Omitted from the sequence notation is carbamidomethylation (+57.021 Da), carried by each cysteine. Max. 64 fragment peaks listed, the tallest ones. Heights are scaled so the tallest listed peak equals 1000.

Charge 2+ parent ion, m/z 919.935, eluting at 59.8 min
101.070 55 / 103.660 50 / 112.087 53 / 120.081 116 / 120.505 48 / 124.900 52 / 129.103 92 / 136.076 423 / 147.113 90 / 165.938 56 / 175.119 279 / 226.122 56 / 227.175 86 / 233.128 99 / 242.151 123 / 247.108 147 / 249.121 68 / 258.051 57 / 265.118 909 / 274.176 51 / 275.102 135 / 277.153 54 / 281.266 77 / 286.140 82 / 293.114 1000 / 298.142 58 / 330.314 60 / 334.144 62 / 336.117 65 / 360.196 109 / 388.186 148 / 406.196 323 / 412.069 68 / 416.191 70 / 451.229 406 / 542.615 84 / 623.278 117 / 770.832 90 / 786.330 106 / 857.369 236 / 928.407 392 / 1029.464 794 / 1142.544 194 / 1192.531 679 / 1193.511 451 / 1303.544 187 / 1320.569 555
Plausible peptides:
1) EYLLQYTAAYGDFER | almost certain
Theoretical neutral mass: 1837.8523 Da
Intensity explained: 76%
Cleavages seen: 11 of 14
Explained peaks: 293.11 b2; 265.12 a2; 1029.46 y9; 1192.53 y10; 1320.57 y11; 136.08 imm. Y; 451.23 y3; 928.41 y8; 406.20 b3; 175.12 y1; 857.37 y7; 1303.54 y11-NH3; 388.19 b3-H2O; 275.10 b2-H2O; 242.15 int LQ; 623.28 y5; 120.08 imm. F; 786.33 y6; 227.18 int LL; 336.12 int YGD; 101.07 imm. Q; 277.15 int YL; 112.09 imm. R-NH3

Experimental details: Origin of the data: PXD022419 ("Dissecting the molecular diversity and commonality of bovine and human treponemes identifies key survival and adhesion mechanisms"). Conditions of this sample: organism: Treponema pedis; material: cell pellet. Digestion protease: trypsin. Mass spectrometer: Q Exactive.